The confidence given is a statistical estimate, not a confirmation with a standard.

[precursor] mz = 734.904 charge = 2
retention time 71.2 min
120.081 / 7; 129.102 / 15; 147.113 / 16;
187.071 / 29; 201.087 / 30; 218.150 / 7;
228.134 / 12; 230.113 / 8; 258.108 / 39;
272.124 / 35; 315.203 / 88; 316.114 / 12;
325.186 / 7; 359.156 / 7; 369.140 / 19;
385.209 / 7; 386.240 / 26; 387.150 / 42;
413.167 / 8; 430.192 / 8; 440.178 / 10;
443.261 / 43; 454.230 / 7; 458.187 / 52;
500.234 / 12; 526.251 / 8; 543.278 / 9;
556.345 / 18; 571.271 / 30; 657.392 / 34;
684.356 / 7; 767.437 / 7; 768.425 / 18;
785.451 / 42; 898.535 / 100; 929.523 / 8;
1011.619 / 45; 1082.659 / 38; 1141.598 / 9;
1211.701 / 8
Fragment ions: y9 at 898.535, y3 at 315.203, b5 at 458.187, y10 at 1011.619, y5 at 443.261, y8 at 785.451, b4 at 387.150, b3 at 258.108, y11 at 1082.659, int. AEA at 272.124, y7 at 657.392, int. AE at 201.087, b6 at 571.271, b2 at 187.071, y4 at 386.240, b4-H2O at 369.140, y8-NH3 at 768.425, y6 at 556.345, y1 at 147.113, y1-H2O at 129.102, int. DAE at 316.114, b5-H2O at 440.178, a6 at 543.278, a3 at 230.113, a5 at 430.192, y12 at 1211.701, int. AEAI at 385.209, b7 at 684.356, y2 at 218.150, a4 at 359.156, y8-H2O at 767.437
Potential peptides: {"ADAEAILQTIGAPAK": "99%"}
Theoretical neutral mass: 1467.7933 Da; Backbone bonds with an ion: 13 of 14; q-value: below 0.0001; Observed mass: 1467.793 Da

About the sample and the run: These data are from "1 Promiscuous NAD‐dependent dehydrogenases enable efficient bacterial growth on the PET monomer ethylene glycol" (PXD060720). The sample was prepared from Paracoccus denitrificans SD1. Proteins were proteolysed with trypsin. Spectra from Orbitrap Exploris 480, fragmentation method HCD.